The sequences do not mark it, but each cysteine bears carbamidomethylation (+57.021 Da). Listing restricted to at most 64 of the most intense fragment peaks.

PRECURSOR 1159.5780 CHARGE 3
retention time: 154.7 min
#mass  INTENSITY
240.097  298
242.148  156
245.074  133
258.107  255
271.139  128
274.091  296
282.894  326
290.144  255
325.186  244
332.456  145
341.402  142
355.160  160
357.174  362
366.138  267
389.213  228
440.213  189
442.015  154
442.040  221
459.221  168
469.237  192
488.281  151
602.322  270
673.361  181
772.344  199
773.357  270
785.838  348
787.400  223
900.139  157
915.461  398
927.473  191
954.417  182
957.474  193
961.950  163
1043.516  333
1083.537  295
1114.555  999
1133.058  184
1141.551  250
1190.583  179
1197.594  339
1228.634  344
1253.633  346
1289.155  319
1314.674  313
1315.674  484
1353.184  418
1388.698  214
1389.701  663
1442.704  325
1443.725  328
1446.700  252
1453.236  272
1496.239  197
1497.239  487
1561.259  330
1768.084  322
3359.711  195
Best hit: VEQESQAQALLDQTINMLQSIAQQNANVVDR, carrying a sodium ion in place of a proton (+21.982 Da) at an undetermined site
Assignment confidence: 90%
Species: Sparus aurata; Precursor neutral mass: 3475.712 Da
Assigned peaks:
- internal EQ-18, 240.097
- internal LQ, 242.148
- internal EQ, 258.107
- internal AQA, 271.139
- y2, 290.144
- b3, 357.174
- y3, 389.213
- y4, 488.281
- y5, 602.322
- y6, 673.361
- b7, 772.344
- y7, 787.400
- y8, 915.461
- b9-17, 954.417
- y9, 1043.516
- y29^3+, 1083.537
- y10, 1114.555
- b11, 1197.594
- y22^2+, 1253.633
- y23^2+, 1289.155
- y12, 1314.674
- y12 isotope, 1315.674
- y24^2+, 1353.184
- y25^2+, 1388.698
- y26-18^2+, 1443.725
- y27^2+, 1496.239

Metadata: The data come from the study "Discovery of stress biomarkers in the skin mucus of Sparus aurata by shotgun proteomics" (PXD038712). The sample comes from Sparus aurata. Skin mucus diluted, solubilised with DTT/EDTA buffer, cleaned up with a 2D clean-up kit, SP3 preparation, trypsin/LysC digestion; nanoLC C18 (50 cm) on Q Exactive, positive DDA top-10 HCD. Sample conditions: material: skin mucus; treatment: hypoxia. The digest was prepared with trypsin. Acquisition instrument: Q Exactive.